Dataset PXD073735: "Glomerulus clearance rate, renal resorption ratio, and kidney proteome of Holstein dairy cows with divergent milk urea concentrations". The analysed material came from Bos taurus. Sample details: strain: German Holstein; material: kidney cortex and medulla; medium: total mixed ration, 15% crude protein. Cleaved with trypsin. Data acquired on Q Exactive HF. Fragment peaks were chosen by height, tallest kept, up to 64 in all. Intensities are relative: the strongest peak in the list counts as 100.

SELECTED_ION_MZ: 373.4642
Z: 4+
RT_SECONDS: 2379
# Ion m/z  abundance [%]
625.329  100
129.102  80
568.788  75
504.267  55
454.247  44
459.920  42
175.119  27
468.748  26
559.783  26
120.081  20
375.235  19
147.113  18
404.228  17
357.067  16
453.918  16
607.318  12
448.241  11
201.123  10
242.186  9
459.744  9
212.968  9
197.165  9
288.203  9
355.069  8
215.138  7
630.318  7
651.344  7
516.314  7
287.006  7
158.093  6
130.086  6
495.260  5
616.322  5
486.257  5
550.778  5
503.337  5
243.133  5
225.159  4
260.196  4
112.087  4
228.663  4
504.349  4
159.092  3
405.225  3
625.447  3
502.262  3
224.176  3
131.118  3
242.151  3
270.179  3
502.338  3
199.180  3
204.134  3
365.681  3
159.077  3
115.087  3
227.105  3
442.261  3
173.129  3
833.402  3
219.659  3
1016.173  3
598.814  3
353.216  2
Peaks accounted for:
imm. R-NH3 112.087
imm. F 120.081
y1-NH3 158.093
internal SL-CO 173.129
y1 175.119
internal SL 201.123
internal LE-CO 215.138
b2-H2O 224.176
b2-NH3 225.159
b2 242.186
internal LE 243.133
y2 288.203
y3 375.235
y6++ 404.228
y7-H2O++ 459.744
y11+++ 459.920
y7++ 468.748
y8-H2O++ 495.260
y8++ 504.267
y9-H2O++ 559.783
y9++ 568.788
y10-H2O++ 616.322
y10++ 625.329
y5 651.344
Peptide call: IKLEAERFESLR
Est. probability: 0.99
Modified residues: none | Calculated monoisotopic mass: 1489.8253 Da | Mass error: +1.6 ppm | Matched intensity: 60% | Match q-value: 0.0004 | Protein's organism: Bos taurus | Observed mass: 1489.828 Da | Order taken from the database: F8-E9